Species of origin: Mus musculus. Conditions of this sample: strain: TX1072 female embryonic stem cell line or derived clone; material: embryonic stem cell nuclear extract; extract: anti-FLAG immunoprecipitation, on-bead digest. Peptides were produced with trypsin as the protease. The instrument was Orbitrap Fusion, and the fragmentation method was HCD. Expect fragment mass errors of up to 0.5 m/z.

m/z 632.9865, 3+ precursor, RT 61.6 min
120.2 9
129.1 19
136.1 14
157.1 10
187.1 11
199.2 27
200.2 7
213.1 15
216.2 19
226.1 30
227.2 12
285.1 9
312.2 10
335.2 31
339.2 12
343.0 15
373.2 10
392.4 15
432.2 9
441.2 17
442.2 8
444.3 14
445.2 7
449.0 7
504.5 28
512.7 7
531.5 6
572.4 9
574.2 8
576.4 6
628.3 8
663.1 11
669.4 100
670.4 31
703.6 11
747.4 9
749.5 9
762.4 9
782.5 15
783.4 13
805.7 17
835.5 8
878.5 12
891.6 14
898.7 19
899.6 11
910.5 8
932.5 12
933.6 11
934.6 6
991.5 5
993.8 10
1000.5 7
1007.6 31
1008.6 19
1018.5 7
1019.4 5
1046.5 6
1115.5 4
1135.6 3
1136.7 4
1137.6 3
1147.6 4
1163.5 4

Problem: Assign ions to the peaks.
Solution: {"120.2": "imm F", "157.1": "y_1-H2O+", "187.1": "y_3++", "216.2": "b_2+", "285.1": "b_3-H2O+", "335.2": "y_6++", "373.2": "y_3+", "432.2": "b_4-H2O+", "444.3": "y_4+", "504.5": "y_9++", "572.4": "y_5+", "669.4": "y_6+", "670.4": "y_6+ M+1", "782.5": "y_7+", "910.5": "y_8+", "1007.6": "y_9+", "1008.6": "y_9+ M+1", "1115.5": "b_10+", "1136.7": "y_10+", "1137.6": "y_10+ M+1"}

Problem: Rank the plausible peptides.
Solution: SQSFPDVEPQLPQAPTR
Estimated confidence: high
Also possible: none

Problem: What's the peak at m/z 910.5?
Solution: The peak at m/z 910.5 belongs to y_8+, i.e. the last 8 residues (QLPQAPTR), charge 1+.

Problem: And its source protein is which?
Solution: Tensin-1 (Tns1, E9Q0S6), residues 790 to 806.

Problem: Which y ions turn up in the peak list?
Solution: y3, y4, y5, y6, y7, y8, y9 and y10.

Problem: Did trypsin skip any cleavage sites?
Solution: It has none.